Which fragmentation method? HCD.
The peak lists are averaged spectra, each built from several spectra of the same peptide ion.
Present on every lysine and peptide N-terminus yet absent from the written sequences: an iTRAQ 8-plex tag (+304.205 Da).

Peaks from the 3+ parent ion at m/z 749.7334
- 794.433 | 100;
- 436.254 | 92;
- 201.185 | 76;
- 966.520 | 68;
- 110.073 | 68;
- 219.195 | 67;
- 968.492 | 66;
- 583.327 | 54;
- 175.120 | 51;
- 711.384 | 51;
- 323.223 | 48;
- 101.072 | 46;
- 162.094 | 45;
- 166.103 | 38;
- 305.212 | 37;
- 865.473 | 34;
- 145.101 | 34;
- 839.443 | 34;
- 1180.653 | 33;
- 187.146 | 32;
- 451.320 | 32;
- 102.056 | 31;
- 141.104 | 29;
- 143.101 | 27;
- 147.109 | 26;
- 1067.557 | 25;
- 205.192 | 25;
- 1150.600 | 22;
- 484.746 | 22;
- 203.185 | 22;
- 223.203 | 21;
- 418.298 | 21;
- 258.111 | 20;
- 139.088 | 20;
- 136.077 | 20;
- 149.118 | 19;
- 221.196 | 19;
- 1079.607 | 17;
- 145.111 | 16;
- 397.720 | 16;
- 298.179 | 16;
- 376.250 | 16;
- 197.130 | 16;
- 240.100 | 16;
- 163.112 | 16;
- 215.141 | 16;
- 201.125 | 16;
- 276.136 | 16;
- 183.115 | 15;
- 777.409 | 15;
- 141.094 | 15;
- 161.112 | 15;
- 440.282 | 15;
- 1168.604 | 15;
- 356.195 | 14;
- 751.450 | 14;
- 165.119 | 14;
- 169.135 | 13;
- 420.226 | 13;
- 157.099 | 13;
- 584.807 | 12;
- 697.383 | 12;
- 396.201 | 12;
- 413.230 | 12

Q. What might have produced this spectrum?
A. MFQQEVTITAPNGLHTR - 99%

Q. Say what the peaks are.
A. 175.120 y1; 413.230 y3; 697.383 y6; 794.433 y7; 397.720 y7++; 865.473 y8; 966.520 y9; 1079.607 y10; 1180.653 y11; 436.254 b1; 583.327 b2; 711.384 b3; 839.443 b4; 968.492 b5; 1067.557 b6; 1168.604 b7; 396.201 y3-NH3; 777.409 y7-NH3; 1150.600 b7-H2O; 183.115 VT-H2O internal; 187.146 TI-CO internal; 197.130 TI-H2O internal; 201.125 VT internal; 215.141 TI internal; 240.100 QE-H2O internal; 258.111 QE internal; 276.136 FQ internal; 101.072 immonium Q; 102.056 immonium E; 110.073 immonium H; 305.212 cleaved tag

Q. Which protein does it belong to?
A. Phosphocarrier protein HPr (ptsH, P0AA04), residues 1 to 17.

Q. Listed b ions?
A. b1, b2, b3, b4, b5, b6 and b7.